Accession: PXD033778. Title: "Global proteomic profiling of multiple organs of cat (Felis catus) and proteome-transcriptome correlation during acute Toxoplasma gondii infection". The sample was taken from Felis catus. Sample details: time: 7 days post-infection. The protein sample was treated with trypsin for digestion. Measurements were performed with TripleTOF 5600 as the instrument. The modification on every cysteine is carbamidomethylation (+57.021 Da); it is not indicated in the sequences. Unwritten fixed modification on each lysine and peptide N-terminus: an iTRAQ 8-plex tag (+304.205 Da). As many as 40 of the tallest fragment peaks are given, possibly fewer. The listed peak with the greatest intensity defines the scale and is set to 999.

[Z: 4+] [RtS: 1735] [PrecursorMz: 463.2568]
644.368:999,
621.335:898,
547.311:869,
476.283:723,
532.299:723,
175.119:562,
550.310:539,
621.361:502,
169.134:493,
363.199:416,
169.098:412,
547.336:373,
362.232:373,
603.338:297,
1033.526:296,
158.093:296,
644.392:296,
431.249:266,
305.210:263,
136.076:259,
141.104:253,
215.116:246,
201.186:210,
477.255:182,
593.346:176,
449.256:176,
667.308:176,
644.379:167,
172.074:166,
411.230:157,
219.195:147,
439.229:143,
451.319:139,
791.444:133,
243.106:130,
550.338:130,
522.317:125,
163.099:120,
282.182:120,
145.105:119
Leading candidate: GSTAPVGGGAFPAISTR - confident
Chemical formula: C74[13C]7H132N23[15N]O25; Calculated monoisotopic mass: 1849.0001 Da; Bonds covered: 10 of 16; Source protein: Protein disulfide-isomerase A6 (PDIA6, A0ABI7X3W3); Location: 393-409; Observed mass: 1848.998 Da; Residues whose order the peaks leave open: S2-T3, P5-V6, G7-A10, S15-T16
Peak annotations:
mz,ion
175.119,y1
363.199,y3
476.283,y4
547.311,y5
644.368,y6
791.444,y7
1033.526,y11
362.232,b1
550.310,b3
621.361,b4
158.093,y1-17
431.249,b2-18
532.299,b3-18
603.338,b4-18
522.317,a3
141.104,int. AP-28
169.098,int. AP
243.106,int. GGGA
282.182,int. PAI
439.229,int. PVGGGA
305.210,whole tag